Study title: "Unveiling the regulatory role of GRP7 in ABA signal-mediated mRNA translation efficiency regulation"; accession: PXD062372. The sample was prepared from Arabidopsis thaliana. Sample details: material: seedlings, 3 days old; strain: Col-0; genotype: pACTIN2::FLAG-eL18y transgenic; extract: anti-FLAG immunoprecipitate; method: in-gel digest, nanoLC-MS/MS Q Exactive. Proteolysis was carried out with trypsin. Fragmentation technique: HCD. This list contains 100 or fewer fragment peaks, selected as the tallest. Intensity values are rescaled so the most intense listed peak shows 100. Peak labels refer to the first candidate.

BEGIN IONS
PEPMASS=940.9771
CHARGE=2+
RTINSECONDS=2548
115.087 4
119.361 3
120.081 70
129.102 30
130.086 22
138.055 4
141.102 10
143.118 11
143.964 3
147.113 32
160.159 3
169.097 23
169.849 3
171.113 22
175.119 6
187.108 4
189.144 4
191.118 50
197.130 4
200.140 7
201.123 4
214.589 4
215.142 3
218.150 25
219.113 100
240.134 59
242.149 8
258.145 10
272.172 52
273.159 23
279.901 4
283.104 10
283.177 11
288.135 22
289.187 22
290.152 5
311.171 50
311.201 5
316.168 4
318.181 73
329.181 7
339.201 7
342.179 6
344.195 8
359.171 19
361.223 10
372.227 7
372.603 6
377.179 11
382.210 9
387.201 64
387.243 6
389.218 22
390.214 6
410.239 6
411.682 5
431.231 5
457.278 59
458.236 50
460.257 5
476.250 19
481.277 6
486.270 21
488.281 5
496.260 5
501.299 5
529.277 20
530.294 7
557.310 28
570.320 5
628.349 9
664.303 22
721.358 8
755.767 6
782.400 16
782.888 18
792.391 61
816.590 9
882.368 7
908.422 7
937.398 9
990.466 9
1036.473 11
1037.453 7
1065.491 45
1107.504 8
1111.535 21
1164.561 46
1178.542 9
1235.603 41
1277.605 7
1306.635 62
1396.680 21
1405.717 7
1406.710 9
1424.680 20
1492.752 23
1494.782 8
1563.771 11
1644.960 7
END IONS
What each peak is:
- y1, 147.113
- y2, 218.150
- y3, 289.187
- y5, 457.278
- y13, 1065.491
- y14, 1164.561
- y15, 1235.603
- y16, 1306.635
- y19, 1563.771
- b2, 219.113
- b3, 318.181
- b4, 389.218
- b5, 476.250
- b12, 1111.535
- b17, 1424.680
- y1-H2O, 129.102
- y1-NH3, 130.086
- y2-H2O, 200.140
- y2-NH3, 201.123
- b5-H2O, 458.236
- b6-H2O, 557.310
- b7-H2O, 628.349
- a2, 191.118
- a4, 361.223
- a17, 1396.680
- AP-CO internal, 141.102
- AV-CO internal, 143.118
- AP internal, 169.097
- AV internal, 171.113
- SV internal, 187.108
- APA internal, 240.134
- AVA internal, 242.149
- VAS internal, 258.145
- APAA internal, 311.171
- AVAS internal, 329.181
- imm(F), 120.081
ID: FAVASVAAVSADAGGGAPAAAK + a sodium ion in place of a proton (+21.982 Da) (site open), high
Precursor neutral mass: 1879.940 Da